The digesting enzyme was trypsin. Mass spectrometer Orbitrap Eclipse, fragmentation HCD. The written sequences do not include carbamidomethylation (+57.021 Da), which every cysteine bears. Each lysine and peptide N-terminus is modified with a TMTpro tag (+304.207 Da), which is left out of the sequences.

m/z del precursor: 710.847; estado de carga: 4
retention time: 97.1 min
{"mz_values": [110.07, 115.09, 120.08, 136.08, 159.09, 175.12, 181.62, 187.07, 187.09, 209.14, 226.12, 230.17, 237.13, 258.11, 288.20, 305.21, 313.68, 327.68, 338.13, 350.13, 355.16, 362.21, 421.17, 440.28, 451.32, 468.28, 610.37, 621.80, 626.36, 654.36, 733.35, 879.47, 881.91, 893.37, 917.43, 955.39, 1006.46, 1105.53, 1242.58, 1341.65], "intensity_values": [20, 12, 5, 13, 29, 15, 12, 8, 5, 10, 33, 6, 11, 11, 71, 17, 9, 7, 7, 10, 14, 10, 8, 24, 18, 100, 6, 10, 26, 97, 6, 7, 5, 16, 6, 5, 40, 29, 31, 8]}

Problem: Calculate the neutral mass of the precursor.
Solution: Mass (neutral) 2839.359 Da, computed as (m/z − 1.00728) × 4.

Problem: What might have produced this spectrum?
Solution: YWPQEAGEYAVHVLCNSEDIR, almost certain

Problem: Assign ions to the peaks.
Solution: 175.12: y1 | 288.20: y2 | 733.35: y6 | 893.37: y7 | 1006.46: y8 | 1105.53: y9 | 1242.58: y10 | 621.80: y10(2+) | 1341.65: y11 | 468.28: b1 | 654.36: b2 | 879.47: b4 | 440.28: a1 | 626.36: a2 | 187.07: internal GE | 209.14: internal VH-CO | 226.12: internal PQ | 237.13: internal VH | 258.11: internal QE | 350.13: internal GEY | 355.16: internal PQE | 421.17: internal AGEY | 110.07: imm H | 136.08: imm Y | 159.09: imm W | 305.21: cleaved tag

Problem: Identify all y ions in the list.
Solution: y1, y2, y6, y7, y8, y9, y10 and y11.